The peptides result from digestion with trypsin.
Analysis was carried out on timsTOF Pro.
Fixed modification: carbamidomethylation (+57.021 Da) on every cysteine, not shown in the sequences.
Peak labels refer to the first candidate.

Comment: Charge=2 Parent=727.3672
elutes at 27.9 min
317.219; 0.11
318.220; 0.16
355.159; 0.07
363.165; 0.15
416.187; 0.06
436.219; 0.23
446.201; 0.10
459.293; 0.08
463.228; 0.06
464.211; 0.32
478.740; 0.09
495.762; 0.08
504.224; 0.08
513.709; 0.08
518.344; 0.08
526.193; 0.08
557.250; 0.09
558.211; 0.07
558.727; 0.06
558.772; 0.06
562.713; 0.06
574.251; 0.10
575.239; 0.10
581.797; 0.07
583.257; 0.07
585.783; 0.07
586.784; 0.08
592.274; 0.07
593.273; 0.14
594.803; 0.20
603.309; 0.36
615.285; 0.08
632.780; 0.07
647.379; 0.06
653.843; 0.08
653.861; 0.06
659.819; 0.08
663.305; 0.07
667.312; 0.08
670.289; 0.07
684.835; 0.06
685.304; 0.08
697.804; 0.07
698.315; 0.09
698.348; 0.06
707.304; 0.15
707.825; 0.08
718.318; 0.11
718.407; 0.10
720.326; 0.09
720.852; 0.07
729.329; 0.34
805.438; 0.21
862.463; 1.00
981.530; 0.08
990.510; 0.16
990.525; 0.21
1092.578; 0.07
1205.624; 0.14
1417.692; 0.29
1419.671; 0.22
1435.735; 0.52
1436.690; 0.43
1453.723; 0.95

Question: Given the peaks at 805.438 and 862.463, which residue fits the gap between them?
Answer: Delta = 57.025; match: glycine (G) (residue mass 57.021).

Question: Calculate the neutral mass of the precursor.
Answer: M = (m/z − 1.00728) × 2 = 1452.720 Da.

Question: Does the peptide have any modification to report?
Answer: No, nothing to report.

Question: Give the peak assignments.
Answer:
862.463	y9
1453.723	prec
603.309	y12²⁺
464.211	b4
436.219	a4
990.525	y10
805.438	y8
594.803	y12-NH3²⁺
363.165	b3
1205.624	y12
718.318	b7-H2O
317.219	y3
446.201	b4-H2O
574.251	b5-H2O
718.407	y7
575.239	b5-NH3
653.843	y13²⁺
495.762	y10²⁺
592.274	b5

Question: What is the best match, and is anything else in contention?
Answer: FTNTQGSNSSIGLK
Confidence: very strong
Lower-ranked matches: -

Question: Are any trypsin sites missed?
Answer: The peptide contains none.